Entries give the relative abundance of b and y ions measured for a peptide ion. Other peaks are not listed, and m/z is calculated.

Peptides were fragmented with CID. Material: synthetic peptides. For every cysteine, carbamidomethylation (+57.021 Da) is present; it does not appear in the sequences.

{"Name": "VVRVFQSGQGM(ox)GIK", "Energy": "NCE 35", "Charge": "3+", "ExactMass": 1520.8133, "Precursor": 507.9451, "msms": [[147.113, 42, "y1+"], [199.144, 125, "b2+"], [301.195, 83, "b5++"], [317.218, 166, "y3+"], [325.171, 125, "y6++"], [353.681, 250, "y7++"], [355.245, 166, "b3+"], [365.224, 999, "b6++"], [397.197, 458, "y8++"], [408.740, 458, "b7++"], [437.251, 416, "b8++"], [454.314, 166, "b4+"], [461.227, 250, "y9++"], [464.254, 333, "y4+"], [501.280, 333, "b9++"], [521.275, 916, "y5+"], [529.791, 125, "b10++"], [534.761, 166, "y10++"], [584.295, 458, "y11++"], [601.382, 333, "b5+"], [603.308, 125, "b11++"], [631.819, 166, "b12++"], [649.334, 624, "y6+"], [662.346, 916, "y12++"], [688.361, 208, "b13++"], [706.355, 708, "y7+"], [711.880, 708, "y13++"], [729.441, 416, "b6+"], [793.387, 958, "y8+"], [816.473, 166, "b7+"], [873.494, 83, "b8+"]]}

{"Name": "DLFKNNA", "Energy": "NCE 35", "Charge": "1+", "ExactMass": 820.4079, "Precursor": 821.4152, "msms": [[318.141, 100, "y3+"], [376.187, 500, "b3+"], [446.236, 789, "y4+"], [504.282, 330, "b4+"], [593.304, 979, "y5+"], [618.325, 999, "b5+"], [706.388, 699, "y6+"], [732.367, 829, "b6+"]]}

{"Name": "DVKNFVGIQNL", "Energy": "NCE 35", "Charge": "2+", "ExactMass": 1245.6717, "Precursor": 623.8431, "msms": [[215.103, 20, "b2+"], [246.145, 60, "y2+"], [343.198, 30, "b3+"], [374.203, 509, "y3+"], [457.241, 30, "b4+"], [487.287, 40, "y4+"], [501.274, 20, "b9++"], [516.795, 140, "y9++"], [544.309, 460, "y5+"], [558.296, 110, "b10++"], [566.330, 30, "y10++"], [604.309, 150, "b5+"], [643.377, 180, "y6+"], [703.377, 599, "b6+"], [760.399, 50, "b7+"], [790.446, 40, "y7+"], [873.483, 999, "b8+"], [904.489, 150, "y8+"], [1001.541, 180, "b9+"], [1032.584, 90, "y9+"]]}

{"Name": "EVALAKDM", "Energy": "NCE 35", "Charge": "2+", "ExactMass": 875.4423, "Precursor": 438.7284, "msms": [[150.058, 20, "y1+"], [229.118, 80, "b2+"], [265.085, 110, "y2+"], [289.154, 20, "y5++"], [300.155, 30, "b3+"], [324.673, 80, "y6++"], [374.207, 40, "y7++"], [393.180, 829, "y3+"], [413.239, 40, "b4+"], [464.217, 999, "y4+"], [484.277, 20, "b5+"], [577.301, 130, "y5+"], [612.372, 70, "b6+"], [648.339, 260, "y6+"], [727.398, 20, "b7+"]]}

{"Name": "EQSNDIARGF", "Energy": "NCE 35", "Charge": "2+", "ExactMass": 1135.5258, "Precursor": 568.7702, "msms": [[166.086, 40, "y1+"], [223.108, 250, "y2+"], [258.108, 50, "b2+"], [379.209, 509, "y3+"], [396.704, 10, "y7++"], [440.220, 140, "y8++"], [450.246, 999, "y4+"], [457.720, 80, "b8++"], [459.183, 20, "b4+"], [486.231, 170, "b9++"], [504.249, 20, "y9++"], [563.330, 140, "y5+"], [678.357, 190, "y6+"], [687.294, 30, "b6+"], [758.332, 20, "b7+"], [792.400, 90, "y7+"], [879.432, 290, "y8+"], [914.433, 30, "b8+"], [971.454, 20, "b9+"]]}

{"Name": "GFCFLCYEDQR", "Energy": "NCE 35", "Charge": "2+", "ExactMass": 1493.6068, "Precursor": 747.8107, "msms": [[303.178, 210, "y2+"], [365.128, 170, "b3+"], [418.204, 170, "y3+"], [512.196, 80, "b4+"], [547.247, 270, "y4+"], [565.750, 10, "y8++"], [625.280, 350, "b5+"], [645.766, 649, "y9++"], [710.310, 450, "y5+"], [719.300, 20, "y10++"], [785.311, 210, "b6+"], [870.341, 999, "y6+"], [948.374, 170, "b7+"], [983.425, 450, "y7+"], [1077.417, 190, "b8+"], [1130.494, 350, "y8+"], [1192.444, 120, "b9+"], [1290.524, 40, "y9+"], [1320.502, 50, "b10+"]]}

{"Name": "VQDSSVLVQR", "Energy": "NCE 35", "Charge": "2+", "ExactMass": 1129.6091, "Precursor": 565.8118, "msms": [[175.119, 30, "y1+"], [228.134, 270, "b2+"], [303.178, 260, "y2+"], [343.161, 140, "b3+"], [402.246, 290, "y3+"], [430.193, 60, "b4+"], [515.330, 360, "y4+"], [516.278, 220, "y9++"], [517.225, 90, "b5+"], [614.398, 160, "y5+"], [616.294, 90, "b6+"], [701.430, 140, "y6+"], [729.378, 80, "b7+"], [788.462, 220, "y7+"], [828.446, 110, "b8+"], [903.489, 999, "y8+"], [956.505, 40, "b9+"]]}

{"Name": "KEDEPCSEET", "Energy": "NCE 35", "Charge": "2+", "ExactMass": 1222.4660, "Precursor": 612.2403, "msms": [[249.108, 100, "y2+"], [373.172, 100, "b3+"], [378.151, 30, "y3+"], [465.183, 70, "y4+"], [488.190, 50, "b8++"], [502.214, 709, "b4+"], [552.711, 999, "b9++"], [722.266, 859, "y6+"], [759.298, 180, "b6+"], [846.330, 110, "b7+"], [851.309, 70, "y7+"], [975.372, 320, "b8+"], [1095.378, 10, "y9+"], [1104.415, 250, "b9+"]]}

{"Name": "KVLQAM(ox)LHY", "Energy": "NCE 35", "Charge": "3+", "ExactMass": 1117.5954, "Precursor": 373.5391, "msms": [[182.081, 130, "y1+"], [216.616, 40, "y3++"], [228.171, 80, "b2+"], [235.160, 390, "b4++"], [270.679, 220, "b5++"], [290.133, 300, "y4++"], [319.140, 140, "y2+"], [325.652, 619, "y5++"], [341.255, 410, "b3+"], [344.197, 529, "b6++"], [389.681, 250, "y6++"], [400.739, 30, "b7++"], [432.224, 999, "y3+"], [446.223, 300, "y7++"], [469.313, 829, "b4+"], [495.758, 50, "y8++"], [540.350, 210, "b5+"], [579.260, 609, "y4+"], [650.297, 400, "y5+"], [687.386, 20, "b6+"]]}

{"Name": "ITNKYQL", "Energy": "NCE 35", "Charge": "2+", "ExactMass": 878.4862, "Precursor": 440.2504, "msms": [[132.102, 60, "y1+"], [215.139, 440, "b2+"], [229.142, 30, "b4++"], [260.160, 30, "y2+"], [329.182, 50, "b3+"], [374.703, 529, "b6++"], [383.708, 130, "y6++"], [423.224, 609, "y3+"], [457.277, 50, "b4+"], [551.319, 80, "y4+"], [620.340, 90, "b5+"], [665.362, 999, "y5+"], [748.399, 420, "b6+"], [766.409, 360, "y6+"]]}